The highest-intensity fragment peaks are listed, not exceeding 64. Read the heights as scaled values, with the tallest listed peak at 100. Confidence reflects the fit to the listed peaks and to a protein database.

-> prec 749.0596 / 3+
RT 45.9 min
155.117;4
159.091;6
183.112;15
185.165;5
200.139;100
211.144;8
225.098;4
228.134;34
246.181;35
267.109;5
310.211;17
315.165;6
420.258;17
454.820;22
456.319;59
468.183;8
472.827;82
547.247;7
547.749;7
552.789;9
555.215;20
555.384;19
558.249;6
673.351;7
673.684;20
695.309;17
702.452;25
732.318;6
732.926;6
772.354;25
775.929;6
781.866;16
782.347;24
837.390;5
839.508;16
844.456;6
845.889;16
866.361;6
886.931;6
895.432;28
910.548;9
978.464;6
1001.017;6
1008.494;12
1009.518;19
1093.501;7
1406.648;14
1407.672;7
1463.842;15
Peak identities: 246.18 y2+ +VK, 456.32 y4+ +PL, 555.38 y5+ +V, 702.45 y6+ +F, 839.51 y7+ +H, 420.26 y7++, 910.55 y8+ +A, 1463.84 y13+, 775.93 y14++ +S, 844.46 y15++ +H, 1009.52 y18++ +SNE, 673.35 y18+++, 228.13 b2+ +NI, 315.17 b3+ +S, 558.25 b5+ +NE, 695.31 b6+ +H, 782.35 b7+ +S, 978.46 b9+ +PV, 1093.50 b10+ +D, 547.25 b10++, 1406.65 b13+ +LEA, 772.35 b14++ +H, 845.89 b15++ +F, 895.43 b16++ +V, 1001.02 y18-NH3++, 837.39 b15-NH3++, 200.14 a2+, 211.14 internal PL, 225.10 internal HS, 267.11 internal EH, 310.21 internal VPL, 468.18 internal SNEH, 547.75 b10++ iso1
Call: NISNEHSPVDLEAHFVPLVK
Conf.: almost certain
Other contenders: none found
PTMs: none
Calculated monoisotopic mass: 2244.1539 Da
Precursor mass error: +1.4 ppm
Bonds covered: 13 of 19
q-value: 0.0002

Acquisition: Organism: Xenopus laevis. Peptides were produced with trypsin as the protease. Run on Q Exactive Plus.